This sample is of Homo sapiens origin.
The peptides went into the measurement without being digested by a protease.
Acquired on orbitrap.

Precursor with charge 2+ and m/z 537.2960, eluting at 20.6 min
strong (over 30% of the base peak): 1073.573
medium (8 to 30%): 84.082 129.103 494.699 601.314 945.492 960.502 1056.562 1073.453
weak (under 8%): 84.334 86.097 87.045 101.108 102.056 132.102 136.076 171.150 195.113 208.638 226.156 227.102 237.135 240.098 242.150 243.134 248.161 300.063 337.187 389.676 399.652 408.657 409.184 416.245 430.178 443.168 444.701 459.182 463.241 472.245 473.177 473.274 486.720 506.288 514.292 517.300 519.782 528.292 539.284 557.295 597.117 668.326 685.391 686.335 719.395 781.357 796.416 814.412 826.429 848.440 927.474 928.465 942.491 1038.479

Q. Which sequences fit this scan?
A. KPETTKEQL
Match probability: 0.99

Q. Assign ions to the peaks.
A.
84.082: K-NH3 immonium
86.097: L/I immonium
101.108: a1
102.056: E immonium
132.102: y1
226.156: b2
242.150: y2-H2O
243.134: y2-NH3
337.187: b3-H2O
463.241: b8-NH3^2
517.300: y4
528.292: parent-H2O^2
539.284: b5-H2O
557.295: b5
685.391: b6
686.335: internal PETTKE
719.395: y6
796.416: b7-H2O
848.440: y7
927.474: y8-H2O
928.465: y8-NH3
942.491: b8
945.492: y8

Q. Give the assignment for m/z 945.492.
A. The peak at m/z 945.492 is the ion y8, which here means the last 8 residues (PETTKEQL), charge 1+.

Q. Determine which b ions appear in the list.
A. b2, b5, b6 and b8.